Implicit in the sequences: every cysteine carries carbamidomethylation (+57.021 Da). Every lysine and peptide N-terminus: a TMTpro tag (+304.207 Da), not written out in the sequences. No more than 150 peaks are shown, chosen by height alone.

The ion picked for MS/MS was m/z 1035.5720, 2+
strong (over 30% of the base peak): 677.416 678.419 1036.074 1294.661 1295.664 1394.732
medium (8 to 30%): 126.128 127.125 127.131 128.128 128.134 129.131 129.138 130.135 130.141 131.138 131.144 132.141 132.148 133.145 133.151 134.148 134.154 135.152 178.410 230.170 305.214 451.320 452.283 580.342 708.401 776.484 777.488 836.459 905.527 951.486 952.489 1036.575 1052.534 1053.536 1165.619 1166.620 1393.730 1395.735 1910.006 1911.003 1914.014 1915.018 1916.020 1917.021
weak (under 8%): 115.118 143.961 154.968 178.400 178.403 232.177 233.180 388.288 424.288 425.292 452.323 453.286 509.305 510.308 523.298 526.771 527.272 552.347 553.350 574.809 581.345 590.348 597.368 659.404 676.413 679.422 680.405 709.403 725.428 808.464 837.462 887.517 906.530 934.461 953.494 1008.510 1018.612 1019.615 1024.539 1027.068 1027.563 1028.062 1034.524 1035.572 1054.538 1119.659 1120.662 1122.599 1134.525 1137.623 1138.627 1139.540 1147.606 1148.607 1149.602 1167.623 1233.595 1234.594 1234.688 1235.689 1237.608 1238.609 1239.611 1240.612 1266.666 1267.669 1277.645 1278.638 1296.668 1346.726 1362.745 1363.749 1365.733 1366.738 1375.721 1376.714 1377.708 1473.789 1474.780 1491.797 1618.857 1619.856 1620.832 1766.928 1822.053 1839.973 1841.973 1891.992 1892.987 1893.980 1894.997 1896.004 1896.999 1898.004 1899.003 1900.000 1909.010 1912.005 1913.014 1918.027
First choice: FGAQQDTIEVPEK
Chance of being right: 99%
PTMs: only the fixed ones; Precursor error: +0.2 ppm; Matched intensity: 73%; Organism: Homo sapiens
What each peak is: 126.128 (tag reporter), 127.125 (tag reporter), 127.131 (tag reporter), 128.128 (tag reporter), 128.134 (tag reporter), 129.131 (tag reporter), 129.138 (tag reporter), 130.135 (tag reporter), 130.141 (tag reporter), 131.138 (tag reporter), 131.144 (tag reporter), 132.141 (tag reporter), 132.148 (tag reporter), 133.145 (tag reporter), 133.151 (tag reporter), 134.148 (tag reporter), 134.154 (tag reporter), 135.152 (tag reporter), 305.214 (intact tag), 424.288 (a1), 425.292 (a1+i), 451.320 (y1), 452.283 (b1), 452.323 (y1+i), 453.286 (b1+i), 509.305 (b2), 510.308 (b2+i), 552.347 (a3), 553.350 (a3+i), 580.342 (b3), 581.345 (b3+i), 659.404 (y3-H2O), 677.416 (y3), 678.419 (y3+i), 679.422 (y3+2i), 680.405 (a4), 708.401 (b4), 709.403 (b4+i), 776.484 (y4), 777.488 (y4+i), 808.464 (a5), 836.459 (b5), 837.462 (b5+i), 887.517 (y5-H2O), 905.527 (y5), 906.530 (y5+i), 934.461 (b6-NH3), 951.486 (b6), 952.489 (b6+i), 953.494 (b6+2i), 1018.612 (y6), 1019.615 (y6+i), 1024.539 (a7), 1027.068 (precursor-NH3^2), 1027.563 (precursor-NH3^2+i), 1028.062 (precursor-NH3^2+2i), 1035.572 (precursor^2), 1052.534 (b7), 1053.536 (b7+i), 1054.538 (b7+2i), 1119.659 (y7), 1120.662 (y7+i), 1137.623 (a8), 1147.606 (b8-H2O), 1148.607 (b8-H2O+i), 1149.602 (b8-H2O+2i), 1165.619 (b8), 1166.620 (b8+i), 1167.623 (b8+2i), 1234.688 (y8), 1235.689 (y8+i), 1266.666 (a9), 1277.645 (b9-NH3), 1278.638 (b9-NH3+i), 1294.661 (b9), 1295.664 (b9+i), 1296.668 (b9+2i), 1362.745 (y9), 1365.733 (a10), 1375.721 (b10-H2O), 1376.714 (b10-NH3), 1377.708 (b10-NH3+i), 1393.730 (b10), 1473.789 (y10-NH3), 1474.780 (y10-NH3+i), 1618.857 (y12)

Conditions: The analysed material came from Homo sapiens. Conditions of this sample: strain: HCT116; material: cell lysate; extract: soluble fraction after 48-58 °C heat gradient; multiplexed treatments: water control, O-acetyl-ADP-ribose, ADP-ribose, nicotinamide, NAD, AMP (1 mM each). enzyme=trypsin. Fragment spectra were generated by HCD and measured on Orbitrap Fusion Lumos.